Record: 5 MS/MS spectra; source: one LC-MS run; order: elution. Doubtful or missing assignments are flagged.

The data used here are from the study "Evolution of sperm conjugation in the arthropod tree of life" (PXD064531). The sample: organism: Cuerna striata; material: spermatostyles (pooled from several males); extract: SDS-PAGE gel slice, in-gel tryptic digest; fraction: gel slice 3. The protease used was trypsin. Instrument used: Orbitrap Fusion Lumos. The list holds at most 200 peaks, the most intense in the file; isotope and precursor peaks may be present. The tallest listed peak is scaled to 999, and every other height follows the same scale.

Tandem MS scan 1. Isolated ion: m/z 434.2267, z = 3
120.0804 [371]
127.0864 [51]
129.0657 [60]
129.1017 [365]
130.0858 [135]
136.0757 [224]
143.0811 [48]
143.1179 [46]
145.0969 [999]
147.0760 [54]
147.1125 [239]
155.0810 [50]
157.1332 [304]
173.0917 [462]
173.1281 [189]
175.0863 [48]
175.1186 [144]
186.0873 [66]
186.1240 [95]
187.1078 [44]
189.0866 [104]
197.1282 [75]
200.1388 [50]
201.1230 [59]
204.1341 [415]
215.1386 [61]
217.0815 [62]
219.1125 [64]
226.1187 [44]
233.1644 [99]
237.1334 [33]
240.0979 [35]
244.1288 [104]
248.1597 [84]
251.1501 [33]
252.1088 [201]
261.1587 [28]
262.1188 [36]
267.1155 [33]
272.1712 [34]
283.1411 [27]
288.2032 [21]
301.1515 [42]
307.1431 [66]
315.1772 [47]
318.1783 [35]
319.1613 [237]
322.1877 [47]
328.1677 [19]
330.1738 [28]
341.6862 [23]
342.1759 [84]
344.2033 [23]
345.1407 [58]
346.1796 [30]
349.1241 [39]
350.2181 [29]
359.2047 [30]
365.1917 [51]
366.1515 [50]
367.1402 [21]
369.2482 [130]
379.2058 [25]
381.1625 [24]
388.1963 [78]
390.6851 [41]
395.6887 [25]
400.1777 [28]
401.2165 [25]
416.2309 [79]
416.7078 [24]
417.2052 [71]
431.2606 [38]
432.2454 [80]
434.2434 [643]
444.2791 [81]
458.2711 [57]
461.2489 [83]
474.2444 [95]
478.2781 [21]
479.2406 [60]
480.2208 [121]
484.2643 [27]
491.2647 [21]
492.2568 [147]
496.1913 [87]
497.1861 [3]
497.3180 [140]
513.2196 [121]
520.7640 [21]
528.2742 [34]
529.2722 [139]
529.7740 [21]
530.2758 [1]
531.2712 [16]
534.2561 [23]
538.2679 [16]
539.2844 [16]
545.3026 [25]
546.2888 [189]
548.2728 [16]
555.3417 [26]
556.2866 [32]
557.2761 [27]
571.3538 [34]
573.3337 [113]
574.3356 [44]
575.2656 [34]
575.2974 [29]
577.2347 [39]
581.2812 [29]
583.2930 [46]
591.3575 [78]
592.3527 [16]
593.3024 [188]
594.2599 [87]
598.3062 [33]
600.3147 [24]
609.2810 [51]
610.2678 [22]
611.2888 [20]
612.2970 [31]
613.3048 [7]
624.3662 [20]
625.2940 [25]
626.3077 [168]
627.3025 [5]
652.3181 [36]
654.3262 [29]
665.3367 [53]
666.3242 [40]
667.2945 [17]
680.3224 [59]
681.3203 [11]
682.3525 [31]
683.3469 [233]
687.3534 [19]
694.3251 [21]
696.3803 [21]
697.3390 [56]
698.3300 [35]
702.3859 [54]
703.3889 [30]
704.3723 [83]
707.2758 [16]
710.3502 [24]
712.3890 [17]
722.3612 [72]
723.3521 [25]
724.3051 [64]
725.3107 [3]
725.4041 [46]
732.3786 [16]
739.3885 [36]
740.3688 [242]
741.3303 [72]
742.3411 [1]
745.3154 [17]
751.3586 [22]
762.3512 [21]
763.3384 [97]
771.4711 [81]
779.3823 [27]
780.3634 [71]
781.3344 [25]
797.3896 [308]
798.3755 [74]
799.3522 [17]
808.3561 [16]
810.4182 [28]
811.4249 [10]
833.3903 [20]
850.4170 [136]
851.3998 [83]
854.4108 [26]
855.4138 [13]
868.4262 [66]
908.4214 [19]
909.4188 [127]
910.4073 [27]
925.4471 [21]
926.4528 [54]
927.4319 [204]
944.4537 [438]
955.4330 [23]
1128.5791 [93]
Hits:
- TAALFNHNIN(deam)GK, 0.99
Elemental formula: C57H89N17O18
Calculated mass: 1299.6571 Da
Intensity explained: 44%
Ions assigned:
mz,ion
147.1125,y1
204.1341,y2
319.1613,y3
432.2454,y4
546.2888,y5
683.3469,y6
342.1759,y6++
797.3896,y7
944.4537,y8
529.2722,y9++
1128.5791,y10
600.3147,y11++
173.0917,b2
244.1288,b3
129.1017,y1-H2O
130.0858,y1-NH3
186.1240,y2-H2O
187.1078,y2-NH3
301.1515,y3-H2O
666.3242,y6-NH3
780.3634,y7-NH3
390.6851,y7-NH3++
927.4319,y8-NH3
520.7640,y9-NH3++
155.0810,b2-H2O
226.1187,b3-H2O
145.0969,a2
143.0811,internal AA
233.1644,internal LF-CO
252.1088,internal NH
261.1587,internal LF
262.1188,internal FN
365.1917,internal HNI
366.1515,internal NHN
480.2208,internal HNIN(deam)
513.2196,internal FNHN
120.0804,imm. F
529.7740,y9++ M+1
530.2758,y9++ M+2

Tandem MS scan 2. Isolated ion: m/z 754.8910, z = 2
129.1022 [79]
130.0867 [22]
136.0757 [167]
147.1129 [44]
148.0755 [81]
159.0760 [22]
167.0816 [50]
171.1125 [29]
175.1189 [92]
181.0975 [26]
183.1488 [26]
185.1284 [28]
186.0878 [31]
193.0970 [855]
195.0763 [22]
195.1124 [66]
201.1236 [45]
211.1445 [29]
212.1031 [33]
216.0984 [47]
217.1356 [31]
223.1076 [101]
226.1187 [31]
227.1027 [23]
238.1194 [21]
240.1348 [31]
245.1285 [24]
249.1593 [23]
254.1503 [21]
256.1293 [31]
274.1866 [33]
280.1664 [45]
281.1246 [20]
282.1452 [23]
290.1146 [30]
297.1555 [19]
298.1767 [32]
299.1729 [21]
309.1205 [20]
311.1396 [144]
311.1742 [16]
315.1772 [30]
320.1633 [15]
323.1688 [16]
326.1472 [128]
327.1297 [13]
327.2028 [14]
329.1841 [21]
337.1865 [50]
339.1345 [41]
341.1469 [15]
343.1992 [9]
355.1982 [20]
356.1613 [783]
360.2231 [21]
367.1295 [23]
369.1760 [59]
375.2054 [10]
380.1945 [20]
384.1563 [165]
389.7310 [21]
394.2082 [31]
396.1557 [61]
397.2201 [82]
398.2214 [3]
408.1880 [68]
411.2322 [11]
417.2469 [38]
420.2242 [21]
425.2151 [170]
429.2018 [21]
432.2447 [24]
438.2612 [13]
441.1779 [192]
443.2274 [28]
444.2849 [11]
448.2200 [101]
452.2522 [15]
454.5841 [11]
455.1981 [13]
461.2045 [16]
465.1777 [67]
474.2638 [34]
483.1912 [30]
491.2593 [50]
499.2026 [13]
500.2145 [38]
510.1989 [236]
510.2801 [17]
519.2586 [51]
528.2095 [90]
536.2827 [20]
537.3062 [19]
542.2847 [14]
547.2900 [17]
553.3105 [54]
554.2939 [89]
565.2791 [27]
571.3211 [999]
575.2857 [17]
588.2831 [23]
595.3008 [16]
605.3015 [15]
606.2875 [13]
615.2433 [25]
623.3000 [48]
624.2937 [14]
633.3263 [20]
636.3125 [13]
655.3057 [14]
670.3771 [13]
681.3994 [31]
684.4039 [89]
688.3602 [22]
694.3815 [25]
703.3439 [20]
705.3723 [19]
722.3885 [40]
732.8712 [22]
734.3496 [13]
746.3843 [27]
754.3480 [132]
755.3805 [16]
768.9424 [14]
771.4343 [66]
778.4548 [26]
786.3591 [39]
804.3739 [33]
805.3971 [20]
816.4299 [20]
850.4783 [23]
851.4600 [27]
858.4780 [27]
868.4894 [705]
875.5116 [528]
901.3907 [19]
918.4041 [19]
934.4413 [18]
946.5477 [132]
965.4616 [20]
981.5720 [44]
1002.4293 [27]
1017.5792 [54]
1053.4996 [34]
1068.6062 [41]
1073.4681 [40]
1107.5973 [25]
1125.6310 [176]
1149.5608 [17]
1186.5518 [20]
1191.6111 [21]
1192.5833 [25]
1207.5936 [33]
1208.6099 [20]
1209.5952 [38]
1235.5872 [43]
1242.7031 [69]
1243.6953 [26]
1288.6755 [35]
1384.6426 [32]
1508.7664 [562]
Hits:
- (cam)-YYGSLPSLPGGNVK, 0.75
Ions assigned:
mz,ion
147.1129,y1
360.2231,y3
417.2469,y4
474.2638,y5
571.3211,y6
684.4039,y7
771.4343,y8
868.4894,y9
981.5720,y10
1068.6062,y11
1125.6310,y12
384.1563,b2
441.1779,b3
528.2095,b4
1149.5608,b11
129.1022,y1-H2O
130.0867,y1-NH3
343.1992,y3-NH3
554.2939,y6-NH3
850.4783,y9-H2O
851.4600,y9-NH3
510.1989,b4-H2O
193.0970,a1
356.1613,a2
500.2145,a4
746.3843,p-NH3++
1508.7664,p
183.1488,internal LP-CO
201.1236,internal SL
211.1445,internal LP
212.1031,internal PGG
280.1664,internal SLP-H2O
298.1767,internal SLP
326.1472,internal PGGN
355.1982,internal GSLP
425.2151,internal PGGNV
452.2522,internal PSLPG
136.0757,imm. Y

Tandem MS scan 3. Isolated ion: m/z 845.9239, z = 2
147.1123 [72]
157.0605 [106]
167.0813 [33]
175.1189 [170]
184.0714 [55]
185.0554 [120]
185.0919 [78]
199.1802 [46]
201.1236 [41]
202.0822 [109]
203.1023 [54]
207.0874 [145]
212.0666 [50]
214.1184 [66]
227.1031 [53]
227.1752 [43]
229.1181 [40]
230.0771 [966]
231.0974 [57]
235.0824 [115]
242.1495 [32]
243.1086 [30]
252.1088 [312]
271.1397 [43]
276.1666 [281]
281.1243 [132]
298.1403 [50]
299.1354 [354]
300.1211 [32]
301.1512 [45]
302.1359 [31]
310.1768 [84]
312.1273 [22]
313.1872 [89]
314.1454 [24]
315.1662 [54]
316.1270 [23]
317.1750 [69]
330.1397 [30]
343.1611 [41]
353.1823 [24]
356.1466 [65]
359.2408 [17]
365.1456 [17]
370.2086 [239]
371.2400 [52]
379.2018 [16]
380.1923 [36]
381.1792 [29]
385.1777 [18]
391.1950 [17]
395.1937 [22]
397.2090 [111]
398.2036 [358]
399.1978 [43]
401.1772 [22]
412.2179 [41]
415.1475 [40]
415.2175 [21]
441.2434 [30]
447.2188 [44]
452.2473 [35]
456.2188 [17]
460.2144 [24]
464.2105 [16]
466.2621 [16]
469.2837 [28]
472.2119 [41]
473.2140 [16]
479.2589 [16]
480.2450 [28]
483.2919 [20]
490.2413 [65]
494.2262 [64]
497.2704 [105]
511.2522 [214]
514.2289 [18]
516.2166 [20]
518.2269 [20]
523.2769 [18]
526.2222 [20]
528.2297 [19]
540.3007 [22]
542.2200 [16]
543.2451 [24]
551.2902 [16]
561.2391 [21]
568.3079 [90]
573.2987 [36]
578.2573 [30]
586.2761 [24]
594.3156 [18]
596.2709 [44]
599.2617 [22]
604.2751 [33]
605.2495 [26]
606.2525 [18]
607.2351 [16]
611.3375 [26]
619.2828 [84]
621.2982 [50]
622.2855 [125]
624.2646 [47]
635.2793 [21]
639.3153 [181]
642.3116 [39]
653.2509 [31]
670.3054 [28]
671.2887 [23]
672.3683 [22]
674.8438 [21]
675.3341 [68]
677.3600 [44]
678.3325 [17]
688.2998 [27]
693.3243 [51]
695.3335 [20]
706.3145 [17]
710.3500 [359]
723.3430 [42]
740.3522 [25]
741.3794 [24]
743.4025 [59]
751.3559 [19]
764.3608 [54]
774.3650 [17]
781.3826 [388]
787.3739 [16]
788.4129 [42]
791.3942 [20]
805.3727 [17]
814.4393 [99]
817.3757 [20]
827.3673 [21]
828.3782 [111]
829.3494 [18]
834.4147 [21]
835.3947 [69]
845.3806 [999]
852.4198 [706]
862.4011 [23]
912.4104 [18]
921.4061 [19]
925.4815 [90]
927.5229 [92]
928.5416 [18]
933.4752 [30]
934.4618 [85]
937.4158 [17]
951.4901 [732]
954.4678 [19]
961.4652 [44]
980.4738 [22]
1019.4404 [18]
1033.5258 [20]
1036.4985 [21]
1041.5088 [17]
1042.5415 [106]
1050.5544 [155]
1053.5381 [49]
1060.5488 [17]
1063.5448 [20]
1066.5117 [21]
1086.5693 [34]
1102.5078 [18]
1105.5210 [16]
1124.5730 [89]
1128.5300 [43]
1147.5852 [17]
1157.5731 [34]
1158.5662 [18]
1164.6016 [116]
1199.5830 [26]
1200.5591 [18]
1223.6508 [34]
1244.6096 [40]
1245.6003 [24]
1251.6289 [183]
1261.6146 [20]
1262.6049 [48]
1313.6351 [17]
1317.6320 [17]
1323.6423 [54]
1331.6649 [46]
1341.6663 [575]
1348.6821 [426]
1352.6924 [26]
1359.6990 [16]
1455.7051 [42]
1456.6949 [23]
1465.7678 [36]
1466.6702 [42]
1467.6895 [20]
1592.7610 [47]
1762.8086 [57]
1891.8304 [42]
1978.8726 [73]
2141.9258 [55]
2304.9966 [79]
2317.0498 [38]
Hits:
- NN(deam)LPSNVVAAAQNSYK, 0.50
- N(deam)NLPSNVVAAAQNSYK, 0.45
Ions assigned (first sequence):
mz,ion
147.1123,y1
310.1768,y2
397.2090,y3
511.2522,y4
639.3153,y5
710.3500,y6
781.3826,y7
852.4198,y8
951.4901,y9
1050.5544,y10
1164.6016,y11
1251.6289,y12
1348.6821,y13
674.8438,y13++
230.0771,b2
343.1611,b3
740.3522,b7
379.2018,y3-H2O
494.2262,y4-NH3
621.2982,y5-H2O
622.2855,y5-NH3
693.3243,y6-NH3
764.3608,y7-NH3
834.4147,y8-H2O
835.3947,y8-NH3
933.4752,y9-H2O
934.4618,y9-NH3
1033.5258,y10-NH3
1147.5852,y11-NH3
1331.6649,y13-NH3
212.0666,b2-H2O
624.2646,b6-NH3
202.0822,a2
315.1662,a3
167.0813,internal PS-H2O
185.0919,internal PS
201.1236,internal N(deam)L-CO
214.1184,internal NV
229.1181,internal N(deam)L
242.1495,internal VAA
243.1086,internal QN
271.1397,internal AAQ
281.1243,internal PSN-H2O
299.1354,internal PSN
301.1512,internal SNV
312.1273,internal QNS-H2O
313.1872,internal NVV
314.1454,internal AQN
330.1397,internal QNS
365.1456,internal NSY
398.2036,internal PSNV
401.1772,internal AQNS
412.2179,internal LPSN
497.2704,internal PSNVV
568.3079,internal PSNVVA

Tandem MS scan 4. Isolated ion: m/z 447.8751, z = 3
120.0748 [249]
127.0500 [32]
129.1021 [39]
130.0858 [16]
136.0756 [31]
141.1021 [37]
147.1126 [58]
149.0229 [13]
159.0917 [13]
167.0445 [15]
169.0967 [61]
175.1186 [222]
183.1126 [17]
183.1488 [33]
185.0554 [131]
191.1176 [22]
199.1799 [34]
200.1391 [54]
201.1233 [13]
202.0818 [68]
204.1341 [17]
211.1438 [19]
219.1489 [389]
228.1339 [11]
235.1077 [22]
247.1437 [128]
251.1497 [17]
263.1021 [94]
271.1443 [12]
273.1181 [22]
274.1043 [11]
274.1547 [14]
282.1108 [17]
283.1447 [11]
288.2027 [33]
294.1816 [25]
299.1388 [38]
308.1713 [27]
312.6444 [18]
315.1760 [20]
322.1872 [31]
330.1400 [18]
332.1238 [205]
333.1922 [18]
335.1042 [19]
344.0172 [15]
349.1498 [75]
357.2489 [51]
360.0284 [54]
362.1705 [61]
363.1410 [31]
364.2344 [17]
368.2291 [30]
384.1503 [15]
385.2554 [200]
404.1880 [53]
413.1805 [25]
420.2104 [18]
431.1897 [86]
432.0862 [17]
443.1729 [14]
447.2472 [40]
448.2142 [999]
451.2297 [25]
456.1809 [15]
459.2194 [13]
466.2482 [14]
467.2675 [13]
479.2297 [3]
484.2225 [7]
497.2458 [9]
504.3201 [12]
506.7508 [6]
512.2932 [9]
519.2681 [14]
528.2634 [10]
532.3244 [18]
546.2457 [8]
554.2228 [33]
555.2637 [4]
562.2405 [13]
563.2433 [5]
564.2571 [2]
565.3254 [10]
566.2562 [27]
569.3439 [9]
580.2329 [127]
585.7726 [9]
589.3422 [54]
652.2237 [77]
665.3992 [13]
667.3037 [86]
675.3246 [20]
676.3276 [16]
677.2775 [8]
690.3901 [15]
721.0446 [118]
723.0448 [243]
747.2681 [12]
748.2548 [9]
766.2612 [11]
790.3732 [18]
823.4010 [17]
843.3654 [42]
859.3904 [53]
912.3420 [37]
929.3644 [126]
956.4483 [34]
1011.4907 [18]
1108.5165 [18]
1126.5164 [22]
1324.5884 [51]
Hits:
- GNDVLDTGFPIR with a calcium ion in place of two protons (+37.947 Da) (unlocalised), 0.90
Ions assigned:
mz,ion
175.1186,y1
288.2027,y2
385.2554,y3
532.3244,y4
589.3422,y5
690.3901,y6
843.3654,y7
956.4483,y8
528.2634,y9++
585.7726,y10++
652.2237,b6
368.2291,y3-NH3
413.1805,y7-H2O++

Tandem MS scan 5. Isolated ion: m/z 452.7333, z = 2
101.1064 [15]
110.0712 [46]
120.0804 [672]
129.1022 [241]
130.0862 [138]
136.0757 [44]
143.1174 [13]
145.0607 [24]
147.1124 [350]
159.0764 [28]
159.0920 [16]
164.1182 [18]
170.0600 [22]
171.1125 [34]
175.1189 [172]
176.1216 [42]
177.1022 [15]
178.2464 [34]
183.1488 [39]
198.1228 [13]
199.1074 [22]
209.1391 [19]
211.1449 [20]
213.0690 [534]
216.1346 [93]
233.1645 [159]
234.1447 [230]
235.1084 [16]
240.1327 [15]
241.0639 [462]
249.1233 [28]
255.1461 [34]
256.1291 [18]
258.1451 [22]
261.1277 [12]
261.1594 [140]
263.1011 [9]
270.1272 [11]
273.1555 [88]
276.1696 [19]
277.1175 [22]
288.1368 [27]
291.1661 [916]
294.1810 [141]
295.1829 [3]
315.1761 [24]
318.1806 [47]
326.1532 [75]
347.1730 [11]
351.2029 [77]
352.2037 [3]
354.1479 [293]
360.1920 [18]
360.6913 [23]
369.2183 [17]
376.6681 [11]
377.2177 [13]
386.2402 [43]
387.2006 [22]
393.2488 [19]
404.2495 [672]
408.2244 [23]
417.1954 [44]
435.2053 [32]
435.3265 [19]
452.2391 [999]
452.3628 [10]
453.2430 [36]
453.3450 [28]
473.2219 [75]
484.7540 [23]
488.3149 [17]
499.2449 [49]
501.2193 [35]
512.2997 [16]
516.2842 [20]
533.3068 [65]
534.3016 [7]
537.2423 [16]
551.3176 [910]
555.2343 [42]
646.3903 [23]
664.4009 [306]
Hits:
- C(pyrocam)PIFLGSK, 0.70
Ions assigned:
mz,ion
147.1124,y1
234.1447,y2
291.1661,y3
404.2495,y4
551.3176,y5
664.4009,y6
241.0639,b2
354.1479,b3
501.2193,b4
129.1022,y1-H2O
130.0862,y1-NH3
216.1346,y2-H2O
273.1555,y3-H2O
386.2402,y4-H2O
533.3068,y5-H2O
646.3903,y6-H2O
213.0690,a2
326.1532,a3
473.2219,a4
143.1174,internal LG-CO
145.0607,internal GS
171.1125,internal LG
183.1488,internal PI-CO
211.1449,internal PI
233.1645,internal IF-CO
240.1327,internal LGS-H2O
258.1451,internal LGS
261.1594,internal IF
318.1806,internal FLG
101.1064,imm. K
120.0804,imm. F